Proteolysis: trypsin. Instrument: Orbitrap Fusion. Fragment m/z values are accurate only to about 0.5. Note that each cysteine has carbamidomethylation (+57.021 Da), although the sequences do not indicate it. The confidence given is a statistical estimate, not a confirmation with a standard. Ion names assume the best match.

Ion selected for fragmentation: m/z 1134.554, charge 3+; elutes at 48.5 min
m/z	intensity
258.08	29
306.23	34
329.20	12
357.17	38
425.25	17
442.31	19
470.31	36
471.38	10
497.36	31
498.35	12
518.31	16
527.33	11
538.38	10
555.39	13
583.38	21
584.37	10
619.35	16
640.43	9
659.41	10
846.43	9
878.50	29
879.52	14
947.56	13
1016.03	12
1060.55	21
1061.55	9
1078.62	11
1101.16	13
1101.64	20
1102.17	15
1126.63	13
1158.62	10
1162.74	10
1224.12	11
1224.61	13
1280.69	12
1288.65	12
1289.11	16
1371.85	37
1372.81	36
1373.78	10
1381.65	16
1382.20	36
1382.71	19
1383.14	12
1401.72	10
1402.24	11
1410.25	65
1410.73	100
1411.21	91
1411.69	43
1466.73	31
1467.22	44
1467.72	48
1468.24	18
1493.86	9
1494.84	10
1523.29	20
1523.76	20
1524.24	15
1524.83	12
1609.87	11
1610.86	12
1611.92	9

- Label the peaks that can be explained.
  y2: 306.23
y4: 518.31
y5: 619.35
y7: 846.43
y8: 947.56
y9: 1060.55
y12: 1371.85
y19^2: 1101.16
y20^2: 1158.62
y21^2: 1224.12
y22^2: 1288.65
y24^2: 1381.65
y25^2: 1410.25
y26^2: 1466.73
y27^2: 1523.29
b3: 258.08
b4: 357.17
b5: 470.31
b6: 583.38
b7: 640.43
b22-H2O^2: 1162.74
a4: 329.20
a5: 442.31
a6: 555.39
b5 isotope: 471.38
b6 isotope: 584.37
y9 isotope: 1061.55
y12 isotope: 1372.81

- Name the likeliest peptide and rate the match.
  * GAEVLLGGEEMDGNGYFYKPTILTNITPDMR - very strong

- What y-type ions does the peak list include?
  y2, y4, y5, y7, y8, y9, y12, y19, y20, y21, y22, y24, y25, y26 and y27.

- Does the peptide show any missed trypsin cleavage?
  No site was missed.

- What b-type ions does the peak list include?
  b3, b4, b5, b6 and b7.

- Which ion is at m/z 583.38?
  m/z 583.38, ion b6, the first 6 residues (GAEVLL), charge 1+.